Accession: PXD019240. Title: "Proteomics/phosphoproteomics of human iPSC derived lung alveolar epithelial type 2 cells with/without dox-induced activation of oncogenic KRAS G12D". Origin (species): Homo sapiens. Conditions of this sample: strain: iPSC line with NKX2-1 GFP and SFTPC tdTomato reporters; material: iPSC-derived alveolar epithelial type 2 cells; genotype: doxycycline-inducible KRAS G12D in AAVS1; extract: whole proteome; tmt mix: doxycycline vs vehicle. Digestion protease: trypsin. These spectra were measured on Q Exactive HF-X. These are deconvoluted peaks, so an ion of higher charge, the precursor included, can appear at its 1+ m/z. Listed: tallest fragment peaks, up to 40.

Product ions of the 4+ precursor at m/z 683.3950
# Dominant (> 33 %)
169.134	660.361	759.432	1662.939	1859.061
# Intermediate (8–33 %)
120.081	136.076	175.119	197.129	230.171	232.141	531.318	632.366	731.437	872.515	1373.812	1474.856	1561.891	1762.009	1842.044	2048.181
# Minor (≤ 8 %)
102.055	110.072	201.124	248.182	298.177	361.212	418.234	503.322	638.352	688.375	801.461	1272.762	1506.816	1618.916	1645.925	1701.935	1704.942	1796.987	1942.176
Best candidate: [+229.1629]-MGLEVIPVTSTTNK[+229.1629]ITVQQGR, 99%
Modifications: a TMT 6/10/11-plex tag on the N-terminus and a TMT 6/10/11-plex tag on K14; Formula: C113[13C]8H210N30[15N]2O36S; Theoretical neutral mass: 2729.5515 Da; Share of listed intensity explained: 85%; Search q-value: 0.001; Stretches of unproven order: N13-K14, T16-Q19
Interpreted peaks:
- y1+, 175.119
- y2+, 232.141
- y6+, 688.375
- y7+, 801.461
- y9+, 1272.762
- y10+, 1373.812
- y11+, 1474.856
- y12+, 1561.891
- y13+, 1662.939
- y14+, 1762.009
- y15+, 1859.061
- b1+, 361.212
- b2+, 418.234
- b3+, 531.318
- b4+, 660.361
- b5+, 759.432
- b6+, 872.515
- y13-NH3+, 1645.925
- y15-NH3+, 1842.044
- a3+, 503.322
- a4+, 632.366
- a5+, 731.437
- internal PV-CO, 169.134
- internal PV, 197.129
- internal VT, 201.124
- internal PVT, 298.177
- Imm-E, 102.055
- cleaved tag, 230.171